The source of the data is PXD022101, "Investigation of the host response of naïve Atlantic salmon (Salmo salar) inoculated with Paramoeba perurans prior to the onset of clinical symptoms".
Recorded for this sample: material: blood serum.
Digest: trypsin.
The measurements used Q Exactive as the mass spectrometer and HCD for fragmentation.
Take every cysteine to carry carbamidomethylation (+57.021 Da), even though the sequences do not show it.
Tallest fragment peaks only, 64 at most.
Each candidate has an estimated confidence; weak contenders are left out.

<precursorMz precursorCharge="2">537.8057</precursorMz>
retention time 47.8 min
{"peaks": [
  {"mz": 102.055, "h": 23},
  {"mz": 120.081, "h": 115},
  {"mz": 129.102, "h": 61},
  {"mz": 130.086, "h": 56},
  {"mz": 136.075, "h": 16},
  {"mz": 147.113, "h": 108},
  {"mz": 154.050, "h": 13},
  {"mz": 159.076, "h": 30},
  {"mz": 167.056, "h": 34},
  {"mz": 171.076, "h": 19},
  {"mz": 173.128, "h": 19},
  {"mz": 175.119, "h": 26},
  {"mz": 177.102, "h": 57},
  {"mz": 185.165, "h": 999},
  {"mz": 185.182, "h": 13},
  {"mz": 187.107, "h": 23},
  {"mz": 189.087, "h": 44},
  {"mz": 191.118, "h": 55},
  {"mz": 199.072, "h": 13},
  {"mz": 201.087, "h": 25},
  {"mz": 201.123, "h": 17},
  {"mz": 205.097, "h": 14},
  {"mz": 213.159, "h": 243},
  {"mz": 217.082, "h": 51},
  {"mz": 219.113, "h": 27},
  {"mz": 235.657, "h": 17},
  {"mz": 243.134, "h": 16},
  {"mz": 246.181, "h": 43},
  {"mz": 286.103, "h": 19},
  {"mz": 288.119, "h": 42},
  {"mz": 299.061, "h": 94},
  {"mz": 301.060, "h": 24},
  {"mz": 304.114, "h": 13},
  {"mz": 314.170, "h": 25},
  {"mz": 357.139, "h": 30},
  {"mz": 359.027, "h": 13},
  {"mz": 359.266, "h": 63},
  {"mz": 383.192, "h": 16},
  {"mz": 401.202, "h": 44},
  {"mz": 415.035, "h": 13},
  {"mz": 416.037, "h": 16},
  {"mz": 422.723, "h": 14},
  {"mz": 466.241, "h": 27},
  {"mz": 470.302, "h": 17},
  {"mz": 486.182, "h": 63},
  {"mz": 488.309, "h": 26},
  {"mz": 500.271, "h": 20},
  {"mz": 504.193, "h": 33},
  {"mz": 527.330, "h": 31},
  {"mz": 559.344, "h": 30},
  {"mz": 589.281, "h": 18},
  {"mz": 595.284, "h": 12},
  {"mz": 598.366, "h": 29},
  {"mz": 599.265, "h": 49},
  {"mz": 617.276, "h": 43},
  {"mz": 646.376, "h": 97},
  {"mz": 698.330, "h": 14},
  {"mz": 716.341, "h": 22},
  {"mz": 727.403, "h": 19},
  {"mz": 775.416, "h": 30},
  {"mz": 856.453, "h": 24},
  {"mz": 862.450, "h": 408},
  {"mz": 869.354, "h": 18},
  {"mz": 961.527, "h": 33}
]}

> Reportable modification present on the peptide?
Negative.

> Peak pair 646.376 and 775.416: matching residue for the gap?
Gap 129.040: glutamate (E), residue mass 129.043.

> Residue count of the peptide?
10 residues in total.

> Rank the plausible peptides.
LVSESAELVK
Confidence: 0.99

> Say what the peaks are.
102.06 (Imm-E), 129.10 (y1-H2O), 130.09 (y1-NH3), 147.11 (y1), 159.08 (internal-SA), 185.17 (a2), 187.11 (internal-VS), 189.09 (internal-SE-CO), 199.07 (internal-SE-H2O), 201.09 (internal-AE), 213.16 (b2), 217.08 (internal-SE), 243.13 (internal-EL), 246.18 (y2), 286.10 (internal-SES-H2O), 288.12 (internal-ESA), 304.11 (internal-SES), 314.17 (internal-AEL), 359.27 (y3), 401.20 (internal-SAEL), 422.72 (y8-H2O²⁺), 488.31 (y4), 559.34 (y5), 646.38 (y6), 698.33 (b7-H2O), 716.34 (b7), 775.42 (y7), 862.45 (y8), 961.53 (y9)

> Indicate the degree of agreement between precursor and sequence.
Calc. m/z 537.8057, error 0.0 ppm.

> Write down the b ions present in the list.
b2 and b7.

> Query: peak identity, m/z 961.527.
The peak at m/z 961.527 comes from y9, that is, the last 9 residues (VSESAELVK), charge 1+.

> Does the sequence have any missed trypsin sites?
Count: 0.